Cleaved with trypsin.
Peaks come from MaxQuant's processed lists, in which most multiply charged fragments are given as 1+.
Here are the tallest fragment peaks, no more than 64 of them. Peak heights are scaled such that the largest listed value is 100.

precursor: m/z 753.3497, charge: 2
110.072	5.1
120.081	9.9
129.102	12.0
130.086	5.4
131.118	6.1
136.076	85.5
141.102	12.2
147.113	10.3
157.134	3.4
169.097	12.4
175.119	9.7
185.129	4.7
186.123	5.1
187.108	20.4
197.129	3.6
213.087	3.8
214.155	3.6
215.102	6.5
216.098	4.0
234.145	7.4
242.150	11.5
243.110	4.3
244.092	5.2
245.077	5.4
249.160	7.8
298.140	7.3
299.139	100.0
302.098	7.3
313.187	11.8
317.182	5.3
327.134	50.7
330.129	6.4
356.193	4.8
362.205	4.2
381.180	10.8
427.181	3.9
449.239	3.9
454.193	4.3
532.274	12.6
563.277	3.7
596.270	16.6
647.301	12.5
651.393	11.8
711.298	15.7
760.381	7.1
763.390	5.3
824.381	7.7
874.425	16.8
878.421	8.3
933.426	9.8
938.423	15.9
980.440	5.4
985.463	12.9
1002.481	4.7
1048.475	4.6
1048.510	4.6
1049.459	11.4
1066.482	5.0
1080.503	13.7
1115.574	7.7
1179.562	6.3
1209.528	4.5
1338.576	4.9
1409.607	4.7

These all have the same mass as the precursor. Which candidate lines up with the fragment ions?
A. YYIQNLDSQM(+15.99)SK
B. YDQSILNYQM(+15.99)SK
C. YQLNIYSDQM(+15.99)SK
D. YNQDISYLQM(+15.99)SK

The answer is YYIQNLDSQM(+15.99)SK, option A. Matched b and y ions per candidate: 10 for A, 3 for B, 4 for C and 3 for D.

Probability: 99%
Identified fragments: y1 = 147.11 | y2 = 234.15 | y3 = 381.18 | y5 = 596.27 | y6 = 711.30 | y7 = 824.38 | y8 = 938.42 | y9 = 1066.48 | y10 = 1179.56 | b2 = 327.13 | y1-H2O = 129.10 | y1-NH3 = 130.09 | y3-CH4SO = 317.18 | y5-CH4SO = 532.27 | y6-CH4SO = 647.30 | y7-CH4SO = 760.38 | y8-CH4SO = 874.43 | y9-CH4SO = 1002.48 | y9-H2O = 1048.48 | y9-NH3 = 1049.46 | y10-CH4SO = 1115.57 | b8-NH3 = 980.44 | a2 = 299.14 | internal-IQ-CO = 214.16 | internal-SQ = 216.10 | internal-IQ = 242.15 | internal-QN = 243.11 | internal-IQN = 356.19 | immonium Y = 136.08